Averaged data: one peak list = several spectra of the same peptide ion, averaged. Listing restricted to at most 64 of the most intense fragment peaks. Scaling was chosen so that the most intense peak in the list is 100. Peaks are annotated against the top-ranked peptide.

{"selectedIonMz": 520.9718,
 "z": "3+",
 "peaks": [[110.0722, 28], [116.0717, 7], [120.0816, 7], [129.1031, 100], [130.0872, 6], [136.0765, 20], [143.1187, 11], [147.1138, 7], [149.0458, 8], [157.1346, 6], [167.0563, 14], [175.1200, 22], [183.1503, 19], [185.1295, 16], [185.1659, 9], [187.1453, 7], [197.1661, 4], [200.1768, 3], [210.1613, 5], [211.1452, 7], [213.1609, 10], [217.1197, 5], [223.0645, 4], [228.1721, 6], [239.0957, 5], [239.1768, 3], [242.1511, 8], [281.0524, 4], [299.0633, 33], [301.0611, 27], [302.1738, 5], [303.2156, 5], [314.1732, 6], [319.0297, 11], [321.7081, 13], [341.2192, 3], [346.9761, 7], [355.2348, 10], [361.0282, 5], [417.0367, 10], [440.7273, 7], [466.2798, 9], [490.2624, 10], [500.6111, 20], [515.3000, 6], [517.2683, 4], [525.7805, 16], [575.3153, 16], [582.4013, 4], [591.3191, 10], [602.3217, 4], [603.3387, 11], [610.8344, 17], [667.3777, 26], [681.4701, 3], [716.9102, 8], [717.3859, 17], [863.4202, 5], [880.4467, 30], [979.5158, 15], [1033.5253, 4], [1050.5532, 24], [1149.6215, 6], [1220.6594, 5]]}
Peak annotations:
175.1200: y1
303.2156: y2
466.2798: y3
603.3387: y4
302.1738: y4 2+
717.3859: y5
880.4467: y6
440.7273: y6 2+
979.5158: y7
490.2624: y7 2+
1050.5532: y8
525.7805: y8 2+
1149.6215: y9
575.3153: y9 2+
1220.6594: y10
610.8344: y10 2+
667.3777: y11 2+
716.9102: y12 2+
228.1721: b2
582.4013: b6
681.4701: b7
863.4202: y6-NH3
1033.5253: y8-NH3
517.2683: y8-NH3 2+
602.3217: y10-NH3 2+
210.1613: b2-H2O
211.1452: b2-NH3
200.1768: a2
515.3000: precursor-NH3 3+
157.1346: int. LA-CO
185.1295: int. LA
185.1659: int. VL-CO
213.1609: int. VL
242.1511: int. AVA
341.2192: int. AVAV
355.2348: int. LAVA
110.0722: immonium H
136.0765: immonium Y
Leading candidate: KVLAVAVYNHYKR, probability 99%
Formula: C73H117N21O17
Theoretical neutral mass: 1559.8936 Da
Matched intensity: 54%
Cleavages seen: 12 of 12
Protein match: ATP-dependent Clp protease ATP-binding subunit ClpX (clpX, P0A6H1)
Protein positions: 86-98

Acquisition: The sample was sourced from Escherichia coli. Spectra were acquired by HCD fragmentation.